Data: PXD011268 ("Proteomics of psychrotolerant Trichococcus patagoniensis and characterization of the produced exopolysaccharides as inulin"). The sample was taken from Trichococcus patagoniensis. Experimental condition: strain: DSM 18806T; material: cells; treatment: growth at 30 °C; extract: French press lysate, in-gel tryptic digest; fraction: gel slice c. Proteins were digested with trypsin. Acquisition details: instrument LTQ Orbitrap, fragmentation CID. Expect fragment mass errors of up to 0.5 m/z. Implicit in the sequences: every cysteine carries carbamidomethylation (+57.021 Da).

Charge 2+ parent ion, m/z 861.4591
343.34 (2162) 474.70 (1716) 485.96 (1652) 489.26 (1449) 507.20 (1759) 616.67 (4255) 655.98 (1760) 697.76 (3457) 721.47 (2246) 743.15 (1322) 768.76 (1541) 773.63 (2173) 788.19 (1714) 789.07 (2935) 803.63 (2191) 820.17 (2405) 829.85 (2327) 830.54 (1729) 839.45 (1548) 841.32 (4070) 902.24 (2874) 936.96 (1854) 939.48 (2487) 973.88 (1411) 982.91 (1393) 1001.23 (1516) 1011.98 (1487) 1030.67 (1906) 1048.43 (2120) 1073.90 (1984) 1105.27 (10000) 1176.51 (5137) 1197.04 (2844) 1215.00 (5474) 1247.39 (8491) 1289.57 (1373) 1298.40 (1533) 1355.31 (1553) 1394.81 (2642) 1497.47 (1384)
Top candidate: VDIFAAGDIVDVTGTTK
Chance of being right: 99%
Next best: none
Chemical formula: C76H124N18O27
Intensity explained: 45%
Bond coverage: 9 of 16
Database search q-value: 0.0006
From protein: Large ribosomal subunit protein uL3 (rplC, A0A2T5IPA3)
Protein positions: 99-115
Organism: Trichococcus patagoniensis
Order taken from the database: V1-I3, D11-V12, T13-K17
Identified fragments: 489.26 y5-H2O; 507.20 y5; 697.76 y14²⁺; 789.07 b8; 820.17 y8; 902.24 b9; 1001.23 b10; 1048.43 y10; 1105.27 y11; 1176.51 y12; 1247.39 y13; 1298.40 b13-H2O; 1394.81 y14